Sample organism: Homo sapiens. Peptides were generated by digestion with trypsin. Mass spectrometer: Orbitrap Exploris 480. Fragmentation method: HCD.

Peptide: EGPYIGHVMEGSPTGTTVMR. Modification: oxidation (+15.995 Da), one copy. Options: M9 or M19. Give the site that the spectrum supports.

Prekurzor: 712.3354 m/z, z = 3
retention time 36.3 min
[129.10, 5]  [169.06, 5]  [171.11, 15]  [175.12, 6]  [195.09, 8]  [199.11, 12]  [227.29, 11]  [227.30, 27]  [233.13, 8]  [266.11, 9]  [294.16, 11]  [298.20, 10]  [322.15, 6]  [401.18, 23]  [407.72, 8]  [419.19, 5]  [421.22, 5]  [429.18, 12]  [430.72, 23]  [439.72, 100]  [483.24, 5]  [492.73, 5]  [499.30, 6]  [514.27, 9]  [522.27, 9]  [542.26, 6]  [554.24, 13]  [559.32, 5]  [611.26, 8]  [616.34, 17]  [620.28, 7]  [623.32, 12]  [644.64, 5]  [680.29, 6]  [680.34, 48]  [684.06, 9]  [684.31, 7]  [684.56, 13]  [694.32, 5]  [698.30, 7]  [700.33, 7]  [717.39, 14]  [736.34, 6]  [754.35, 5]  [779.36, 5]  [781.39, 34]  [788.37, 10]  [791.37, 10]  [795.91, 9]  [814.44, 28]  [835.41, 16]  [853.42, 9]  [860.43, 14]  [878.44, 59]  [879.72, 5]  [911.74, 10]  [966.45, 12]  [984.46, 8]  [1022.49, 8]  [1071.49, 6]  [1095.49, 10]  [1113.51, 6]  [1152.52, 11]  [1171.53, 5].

Judged by y(8)++ at 439.72, y(6) at 680.34 and y(8) at 878.44, the fit is to M19 and not to M9. The modification is located at M19, i.e. EGPYIGHVMEGSPTGTTVM[+15.9949]R.

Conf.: 99%
Ion assignments: 175.12 is y(1) +R | 322.15 is y(2) +M[+15.9949] | 421.22 is y(3) +V | 522.27 is y(4) +T | 623.32 is y(5) +T | 680.34 is y(6) +G | 781.39 is y(7) +T | 878.44 is y(8) +P | 439.72 is y(8)++ | 483.24 is y(9)++ +S | 1022.49 is y(10) +G | 788.37 is y(15)++ | 754.35 is b(7) | 853.42 is b(8) +V | 984.46 is b(9) +M | 492.73 is b(9)++ | 1113.51 is b(10) +E | 559.32 is y(5)-CH4SO | 616.34 is y(6)-CH4SO | 717.39 is y(7)-CH4SO | 814.44 is y(8)-CH4SO | 860.43 is y(8)-H2O | 407.72 is y(8)-CH4SO++ | 430.72 is y(8)-H2O++ | 779.36 is y(15)-H2O++ | 169.06 is b(2)-H2O | 266.11 is b(3)-H2O | 429.18 is b(4)-H2O | 542.26 is b(5)-H2O | 736.34 is b(7)-H2O | 835.41 is b(8)-H2O | 966.45 is b(9)-H2O | 1095.49 is b(10)-H2O | 1152.52 is b(11)-H2O | 620.28 is b(12)-H2O++ | 171.11 is int IG | 195.09 is int GH | 199.11 is int PT | 294.16 is int GHV